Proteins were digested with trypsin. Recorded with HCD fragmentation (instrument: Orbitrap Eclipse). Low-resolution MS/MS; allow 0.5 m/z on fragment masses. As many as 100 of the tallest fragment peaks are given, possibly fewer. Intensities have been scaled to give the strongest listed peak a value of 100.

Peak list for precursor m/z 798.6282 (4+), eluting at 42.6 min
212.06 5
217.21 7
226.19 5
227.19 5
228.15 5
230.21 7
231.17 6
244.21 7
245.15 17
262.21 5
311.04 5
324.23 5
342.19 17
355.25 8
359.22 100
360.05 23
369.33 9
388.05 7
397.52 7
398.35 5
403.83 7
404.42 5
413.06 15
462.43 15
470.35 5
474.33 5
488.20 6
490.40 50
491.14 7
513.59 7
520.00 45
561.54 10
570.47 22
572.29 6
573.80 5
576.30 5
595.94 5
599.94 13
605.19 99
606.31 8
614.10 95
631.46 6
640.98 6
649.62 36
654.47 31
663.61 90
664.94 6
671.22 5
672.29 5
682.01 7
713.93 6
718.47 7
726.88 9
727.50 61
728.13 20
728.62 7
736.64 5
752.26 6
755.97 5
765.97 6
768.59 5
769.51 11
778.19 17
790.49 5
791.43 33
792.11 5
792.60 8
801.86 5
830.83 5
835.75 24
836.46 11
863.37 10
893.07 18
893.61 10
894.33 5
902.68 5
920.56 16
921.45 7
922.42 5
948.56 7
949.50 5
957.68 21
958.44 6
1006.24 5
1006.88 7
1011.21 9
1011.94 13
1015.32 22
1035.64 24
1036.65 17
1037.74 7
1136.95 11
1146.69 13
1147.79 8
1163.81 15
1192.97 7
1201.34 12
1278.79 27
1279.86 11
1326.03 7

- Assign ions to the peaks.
  y2 262.21
y3 359.22
y4 490.40
y5 605.19
y6 791.43
y7 920.56
y8 1035.64
y9 1163.81
y10 1278.79
b1++ 369.33
b2++ 413.06
b3++ 462.43
b4++ 520.00
b5++ 570.47
b6++ 614.10
b7 1326.03
b7++ 663.61
b8++ 727.50
b9++ 778.19
b10++ 835.75
b11++ 893.07
b12++ 957.68
b13++ 1015.32
b15++ 1136.95
b16++ 1201.34
y3 13C 360.05
y5 13C 606.31
y7 13C 921.45
y8 13C 1036.65
y10 13C 1279.86

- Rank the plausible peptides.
  - [TMTpro]-K[TMTpro]SVDTSVQTDDEDQDEWDMPSR (confidence 99%)